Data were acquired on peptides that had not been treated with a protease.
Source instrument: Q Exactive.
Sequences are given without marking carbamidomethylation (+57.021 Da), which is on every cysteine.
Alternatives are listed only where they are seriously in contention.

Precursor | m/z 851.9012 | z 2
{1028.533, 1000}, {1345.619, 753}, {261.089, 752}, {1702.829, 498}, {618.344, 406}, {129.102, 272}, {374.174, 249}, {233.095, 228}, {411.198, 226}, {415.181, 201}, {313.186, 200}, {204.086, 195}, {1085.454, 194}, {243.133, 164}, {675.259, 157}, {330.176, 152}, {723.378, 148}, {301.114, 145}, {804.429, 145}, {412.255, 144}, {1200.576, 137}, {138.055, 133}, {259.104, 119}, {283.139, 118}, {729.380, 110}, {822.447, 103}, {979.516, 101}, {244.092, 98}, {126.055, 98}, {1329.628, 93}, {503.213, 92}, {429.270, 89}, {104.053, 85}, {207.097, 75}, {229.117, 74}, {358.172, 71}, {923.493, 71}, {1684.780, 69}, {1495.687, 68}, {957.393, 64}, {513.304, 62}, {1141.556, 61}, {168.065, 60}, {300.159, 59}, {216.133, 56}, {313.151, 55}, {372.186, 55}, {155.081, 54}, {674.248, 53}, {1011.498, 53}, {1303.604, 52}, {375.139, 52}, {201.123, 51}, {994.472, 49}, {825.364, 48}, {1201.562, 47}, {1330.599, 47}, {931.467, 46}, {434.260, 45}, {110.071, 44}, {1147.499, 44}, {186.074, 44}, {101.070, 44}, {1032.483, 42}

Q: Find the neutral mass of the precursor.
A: The calculation (m/z − 1.00728) × 2 returns 1701.788 Da.

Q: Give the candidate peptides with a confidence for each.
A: MELEGDPGQQPSKVTS
Probability: 99%

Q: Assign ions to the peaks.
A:
207.097	y_2 +TS
434.260	y_4 +KV
618.344	y_6 +PS
1028.533	y_10
1200.576	y_12 +GD
1329.628	y_13 +E
261.089	b_2 +ME
374.174	b_3 +L
503.213	b_4 +E
675.259	b_6 +GD
957.393	b_9 +PGQ
1085.454	b_10 +Q
729.380	y_7-NH3
1011.498	y_10-NH3
233.095	a_2
155.081	int. PG
201.123	int. VT
216.133	int. SK
243.133	int. EL
283.139	int. PGQ
313.151	int. QPS
313.186	int. PSK
411.198	int. PGQQ
412.255	int. PSKV
415.181	int. LEGD
513.304	int. PSKVT
101.070	Imm-Q
104.053	Imm-M